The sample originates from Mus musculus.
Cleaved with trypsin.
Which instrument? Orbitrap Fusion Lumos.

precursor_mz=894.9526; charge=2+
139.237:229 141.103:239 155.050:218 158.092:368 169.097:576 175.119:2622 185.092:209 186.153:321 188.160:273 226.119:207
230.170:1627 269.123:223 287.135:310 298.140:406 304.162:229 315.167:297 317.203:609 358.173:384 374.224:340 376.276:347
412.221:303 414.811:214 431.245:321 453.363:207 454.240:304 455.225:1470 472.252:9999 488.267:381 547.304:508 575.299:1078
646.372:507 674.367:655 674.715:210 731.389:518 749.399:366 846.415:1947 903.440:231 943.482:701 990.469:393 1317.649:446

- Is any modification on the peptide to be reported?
  Yes, specifically a TMT 6/10/11-plex tag on the N-terminus and deamidation on N8.

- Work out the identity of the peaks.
  175.119 y1 +R, 304.162 y2 +E, 472.252 y4 +PA, 943.482 y9, 317.203 b1 +[+229.1629]-S, 374.224 b2 +G, 431.245 b3 +G, 488.267 b4 +G, 575.299 b5 +S, 674.367 b6 +V, 731.389 b7 +G, 846.415 b8 +N[+0.9840], 903.440 b9 +G, 990.469 b10 +S, 1317.649 b13 +VLD, 158.092 y1-NH3, 287.135 y2-NH3, 358.173 y3-NH3, 454.240 y4-H2O, 455.225 y4-NH3, 547.304 a5, 646.372 a6, 141.103 int(PA-CO), 169.097 int(PA), 298.140 int(PAE), 230.170 cleaved tag

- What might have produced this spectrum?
  [+229.1629]-SGGGSVGN[+0.9840]GSVLDPAER
How sure: 0.99
Alternative assignments: none

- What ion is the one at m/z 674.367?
  Peak at m/z 674.367, assigned b6: the first 6 residues (SGGGSV), charge 1+.